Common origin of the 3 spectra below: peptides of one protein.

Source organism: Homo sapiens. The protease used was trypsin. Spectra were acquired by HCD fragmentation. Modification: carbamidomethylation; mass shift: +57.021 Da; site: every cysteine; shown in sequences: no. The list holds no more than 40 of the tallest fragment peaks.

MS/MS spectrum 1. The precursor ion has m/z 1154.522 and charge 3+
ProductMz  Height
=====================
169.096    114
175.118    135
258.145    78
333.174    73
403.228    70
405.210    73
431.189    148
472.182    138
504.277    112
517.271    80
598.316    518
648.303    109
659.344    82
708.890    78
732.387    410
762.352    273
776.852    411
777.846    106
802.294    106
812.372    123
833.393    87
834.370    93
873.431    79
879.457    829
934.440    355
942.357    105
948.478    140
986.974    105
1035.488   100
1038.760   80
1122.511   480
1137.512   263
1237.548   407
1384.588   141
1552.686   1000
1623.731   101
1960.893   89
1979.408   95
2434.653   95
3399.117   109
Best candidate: KEFVEVFPMQDSGADGTAPAFDSTTANMNLDR, 99%
Peak annotations:
  1552.686 y14
  879.457 b7
  1122.511 y10
  776.852 y14^2
  732.387 b6
  1237.548 y11
  934.440 y8
  762.352 y6
  431.189 int. PAFD
  1384.588 y12
  472.182 int. PMQD
  175.118 y1
  812.372 y15^2
  169.096 int. AP
  504.277 b4
  648.303 y5
  1623.731 y15
  1035.488 y9
  833.393 y7
  517.271 y4
  258.145 b2
  405.210 b3
  403.228 y3

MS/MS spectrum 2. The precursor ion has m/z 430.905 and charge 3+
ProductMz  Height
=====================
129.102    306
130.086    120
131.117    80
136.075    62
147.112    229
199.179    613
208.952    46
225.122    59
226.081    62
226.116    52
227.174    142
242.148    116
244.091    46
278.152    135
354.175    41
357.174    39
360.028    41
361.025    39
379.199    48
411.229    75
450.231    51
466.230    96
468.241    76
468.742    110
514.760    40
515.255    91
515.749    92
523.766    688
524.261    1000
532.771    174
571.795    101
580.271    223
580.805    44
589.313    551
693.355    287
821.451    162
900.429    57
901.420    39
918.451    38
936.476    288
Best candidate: ILQDKLNSTMK, 99%
Peak annotations:
  524.261 y9-NH3^2
  523.766 y9-H2O^2
  199.179 a2
  589.313 y10^2
  129.102 y1-H2O
  936.476 y8
  693.355 y6
  147.112 y1
  580.271 y5
  532.771 y9^2
  821.451 y7
  227.174 b2
  278.152 y2
  130.086 y1-NH3
  242.148 int. LQ
  468.742 y8^2
  466.230 y4
  411.229 y7^2
  379.199 y3
  244.091 int. QD
  580.805 y10-NH3^2
  357.174 int. LQD

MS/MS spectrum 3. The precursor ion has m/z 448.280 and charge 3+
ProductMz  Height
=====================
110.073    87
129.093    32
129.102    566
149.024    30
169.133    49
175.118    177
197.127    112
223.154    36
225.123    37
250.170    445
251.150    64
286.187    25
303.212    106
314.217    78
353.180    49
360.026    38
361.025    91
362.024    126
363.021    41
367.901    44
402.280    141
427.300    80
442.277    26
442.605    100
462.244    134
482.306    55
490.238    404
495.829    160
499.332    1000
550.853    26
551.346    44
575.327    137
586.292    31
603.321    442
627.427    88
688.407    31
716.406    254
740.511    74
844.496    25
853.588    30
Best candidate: (pyro)-QLQHLLKPVKR, 99%
Peak annotations:
  499.332 y4
  250.170 y4^2
  603.321 b5
  490.238 b4
  716.406 b6
  175.118 y1
  495.829 y8^2
  402.280 y3
  575.327 a5
  462.244 a4
  197.127 a2
  303.212 y2
  442.605 parent-NH3^3
  627.427 y5
  110.073 immonium H
  427.300 y7^2
  314.217 y5^2
  740.511 y6
  251.150 int. HL
  482.306 y4-NH3
  353.180 b3
  551.346 y9-NH3^2
  225.123 b2
  223.154 int. HL-CO
  688.407 a6
  586.292 b5-NH3
  853.588 y7
  442.277 parent-H2O^3
  844.496 b7
  286.187 y2-NH3

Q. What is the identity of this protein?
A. Inositol 1,4,5-trisphosphate-gated calcium channel ITPR3 (ITPR3, Q14573).